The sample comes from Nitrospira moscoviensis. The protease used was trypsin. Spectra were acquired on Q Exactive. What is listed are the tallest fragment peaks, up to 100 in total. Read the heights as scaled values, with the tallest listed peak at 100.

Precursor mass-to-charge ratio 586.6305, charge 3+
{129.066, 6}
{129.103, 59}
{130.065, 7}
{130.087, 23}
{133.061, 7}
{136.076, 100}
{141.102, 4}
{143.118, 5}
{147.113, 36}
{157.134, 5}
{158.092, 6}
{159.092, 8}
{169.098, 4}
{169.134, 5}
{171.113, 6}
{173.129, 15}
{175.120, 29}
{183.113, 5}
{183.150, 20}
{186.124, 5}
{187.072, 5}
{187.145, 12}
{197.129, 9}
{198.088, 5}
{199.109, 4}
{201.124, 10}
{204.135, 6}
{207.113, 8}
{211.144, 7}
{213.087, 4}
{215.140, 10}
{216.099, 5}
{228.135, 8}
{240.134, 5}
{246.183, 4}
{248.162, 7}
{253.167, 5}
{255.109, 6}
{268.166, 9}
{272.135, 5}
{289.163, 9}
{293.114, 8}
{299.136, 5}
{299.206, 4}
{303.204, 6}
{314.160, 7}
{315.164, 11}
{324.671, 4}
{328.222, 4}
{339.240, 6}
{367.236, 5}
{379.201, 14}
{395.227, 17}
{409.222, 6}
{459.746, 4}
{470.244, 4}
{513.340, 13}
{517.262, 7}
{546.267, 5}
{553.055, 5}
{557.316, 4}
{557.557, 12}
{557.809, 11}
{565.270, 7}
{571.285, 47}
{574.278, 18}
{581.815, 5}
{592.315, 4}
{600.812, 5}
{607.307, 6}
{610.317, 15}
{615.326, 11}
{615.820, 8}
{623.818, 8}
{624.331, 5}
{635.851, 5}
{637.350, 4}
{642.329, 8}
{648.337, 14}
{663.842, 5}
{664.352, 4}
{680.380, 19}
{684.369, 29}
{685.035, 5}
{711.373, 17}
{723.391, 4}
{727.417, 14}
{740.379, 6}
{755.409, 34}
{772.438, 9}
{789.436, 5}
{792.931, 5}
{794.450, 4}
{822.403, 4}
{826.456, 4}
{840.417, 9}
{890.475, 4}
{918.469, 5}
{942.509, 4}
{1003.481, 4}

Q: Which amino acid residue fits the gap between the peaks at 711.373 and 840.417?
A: gap=129.044; residue=glutamate (E); residue mass=129.043

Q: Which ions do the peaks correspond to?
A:
- 136.076: imm(Y)
- 129.103: y1-H2O
- 571.285: b5
- 147.113: y1
- 755.409: b7
- 684.369: b6
- 130.087: y1-NH3
- 711.373: y6
- 395.227: y3
- 610.317: y5
- 727.417: a7
- 840.417: y7
- 248.162: y2
- 253.167: b2-NH3
- 918.469: b8
- 1003.481: y8
- 822.403: y7-H2O
- 459.746: b8^2
- 890.475: a8
- 592.315: y5-H2O

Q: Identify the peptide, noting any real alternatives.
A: IRDADIAYETSQFTK
Certainty: confident, 99%

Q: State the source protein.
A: Flagellin (fliC, A0A0K2GCI5), residues 233 to 247.

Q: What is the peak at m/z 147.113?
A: m/z 147.113 is identified as y1, representing the last residue (K), charge 1+.

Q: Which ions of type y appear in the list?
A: y1, y2, y3, y5, y6, y7 and y8.